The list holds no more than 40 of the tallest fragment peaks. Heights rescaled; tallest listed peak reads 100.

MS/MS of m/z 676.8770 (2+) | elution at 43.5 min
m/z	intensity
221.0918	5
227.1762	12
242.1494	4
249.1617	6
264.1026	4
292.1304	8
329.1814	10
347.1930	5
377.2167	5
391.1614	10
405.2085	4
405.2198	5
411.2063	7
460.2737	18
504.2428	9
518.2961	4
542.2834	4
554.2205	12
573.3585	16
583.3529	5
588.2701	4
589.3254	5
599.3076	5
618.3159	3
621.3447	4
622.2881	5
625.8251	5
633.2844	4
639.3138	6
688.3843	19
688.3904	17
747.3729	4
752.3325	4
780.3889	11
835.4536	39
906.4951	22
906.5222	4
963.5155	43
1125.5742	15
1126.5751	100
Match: IIYGAFDILEAK
Conf.: high
Runners-up: nothing close
Mods: none
Calculated mass: 1351.7388 Da
Precursor mass error: +0.5 ppm
Bond coverage: 8 of 11
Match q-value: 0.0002
From protein: Small ribosomal subunit protein uS7 (rpsG, B8H415)
Residues: 42-53
Organism: Caulobacter vibrioides
Order not fixed by the main ion series: E10-K12
Explained peaks:
mz,ion
221.0918,internal-YG
227.1762,b2+
292.1304,internal-YGA
329.1814,y3-H2O+
347.1930,y3+
391.1614,internal-GAFD
460.2737,y4+
518.2961,b5+
573.3585,y5+
688.3904,y6+
780.3889,b7+
835.4536,y7+
906.4951,y8+
963.5155,y9+
1126.5751,y10+

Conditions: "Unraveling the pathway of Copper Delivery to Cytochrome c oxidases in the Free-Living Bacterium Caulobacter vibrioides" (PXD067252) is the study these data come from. This sample is of Caulobacter vibrioides NA1000 origin. Sample details: strain: NA1000; material: whole cells. Digestion: trypsin. Instrument: timsTOF Pro.